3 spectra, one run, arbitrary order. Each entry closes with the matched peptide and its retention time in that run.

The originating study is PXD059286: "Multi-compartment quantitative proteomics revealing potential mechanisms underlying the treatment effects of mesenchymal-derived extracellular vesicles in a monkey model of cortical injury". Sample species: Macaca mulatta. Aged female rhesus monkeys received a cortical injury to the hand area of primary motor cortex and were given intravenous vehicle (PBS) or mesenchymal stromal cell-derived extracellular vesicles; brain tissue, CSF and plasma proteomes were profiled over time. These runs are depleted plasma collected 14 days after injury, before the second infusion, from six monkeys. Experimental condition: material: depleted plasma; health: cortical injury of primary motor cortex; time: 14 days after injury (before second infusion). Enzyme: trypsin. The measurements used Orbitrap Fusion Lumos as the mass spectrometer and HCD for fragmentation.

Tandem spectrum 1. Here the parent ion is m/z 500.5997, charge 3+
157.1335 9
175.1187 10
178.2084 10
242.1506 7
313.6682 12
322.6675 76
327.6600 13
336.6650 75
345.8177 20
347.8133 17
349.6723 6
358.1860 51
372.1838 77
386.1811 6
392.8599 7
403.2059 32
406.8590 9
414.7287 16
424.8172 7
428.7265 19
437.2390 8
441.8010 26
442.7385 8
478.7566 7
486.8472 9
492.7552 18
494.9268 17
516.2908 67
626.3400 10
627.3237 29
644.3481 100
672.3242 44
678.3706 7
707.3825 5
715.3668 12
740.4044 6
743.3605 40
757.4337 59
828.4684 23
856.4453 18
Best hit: SGFRSHALQLNNR
Chance of being right: 0.99
Assigned peaks: 175.1187 is y1, 242.1506 is int LQ, 327.6600 is b6-H2O^2, 336.6650 is b6^2, 372.1838 is b7^2, 386.1811 is y3-NH3, 403.2059 is y3, 428.7265 is b8^2, 492.7552 is b9^2, 494.9268 is parent-NH3^3, 516.2908 is y4, 627.3237 is y5-NH3, 644.3481 is y5, 672.3242 is b6, 678.3706 is y11^2, 715.3668 is a7, 740.4044 is y6-NH3, 743.3605 is b7, 757.4337 is y6, 828.4684 is y7, 856.4453 is b8
tR = 31.0 min

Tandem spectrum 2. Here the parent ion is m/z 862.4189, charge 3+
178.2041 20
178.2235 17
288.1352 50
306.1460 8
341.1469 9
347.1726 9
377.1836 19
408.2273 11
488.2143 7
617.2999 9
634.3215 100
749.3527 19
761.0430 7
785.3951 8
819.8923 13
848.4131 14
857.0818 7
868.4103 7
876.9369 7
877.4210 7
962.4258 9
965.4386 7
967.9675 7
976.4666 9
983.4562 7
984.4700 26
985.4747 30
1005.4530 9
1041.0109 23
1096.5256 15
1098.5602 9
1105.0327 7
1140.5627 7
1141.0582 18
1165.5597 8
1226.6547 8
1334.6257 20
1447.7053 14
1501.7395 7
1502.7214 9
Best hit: GTFAQLSELHC[Carbamidomethyl]DKLHVDPENFK
Chance of being right: 0.99
Assigned peaks: 288.1352 is b3-H2O, 306.1460 is b3, 341.1469 is int PEN, 347.1726 is int FAQ, 377.1836 is b4, 408.2273 is y3, 488.2143 is b5-NH3, 617.2999 is y5-NH3, 634.3215 is y5, 749.3527 is y6, 819.8923 is y13^2, 848.4131 is y7, 967.9675 is b17-NH3^2, 976.4666 is b17^2, 984.4700 is y16^2, 985.4747 is y8, 1041.0109 is y17^2, 1096.5256 is y18-NH3^2, 1098.5602 is y9, 1105.0327 is y18^2, 1140.5627 is y19^2, 1141.0582 is y19^2 13C, 1226.6547 is y10
tR = 81.7 min

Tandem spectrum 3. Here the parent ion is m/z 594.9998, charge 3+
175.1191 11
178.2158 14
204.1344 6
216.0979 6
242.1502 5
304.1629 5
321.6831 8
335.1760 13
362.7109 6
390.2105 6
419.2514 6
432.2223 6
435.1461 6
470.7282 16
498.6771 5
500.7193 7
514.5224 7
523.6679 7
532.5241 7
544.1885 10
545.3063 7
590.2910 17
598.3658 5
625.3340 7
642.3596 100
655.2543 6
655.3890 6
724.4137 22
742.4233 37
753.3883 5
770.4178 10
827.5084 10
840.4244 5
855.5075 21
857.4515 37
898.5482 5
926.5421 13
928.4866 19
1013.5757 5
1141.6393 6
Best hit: VRAATVGSLASQPLQER
Chance of being right: 0.99
Assigned peaks: 175.1191 is y1, 216.0979 is int SQ, 242.1502 is int LQ, 304.1629 is y2, 321.6831 is y5^2, 362.7109 is b8-H2O^2, 419.2514 is b9-H2O^2, 432.2223 is y3, 545.3063 is y4, 598.3658 is b6, 625.3340 is y5-NH3, 642.3596 is y5, 655.3890 is b7, 724.4137 is b8-H2O, 742.4233 is b8, 753.3883 is y6-NH3, 770.4178 is y6, 827.5084 is a9, 840.4244 is y7-NH3, 855.5075 is b9, 857.4515 is y7, 898.5482 is a10, 926.5421 is b10, 928.4866 is y8, 1013.5757 is b11, 1141.6393 is b12
tR = 53.2 min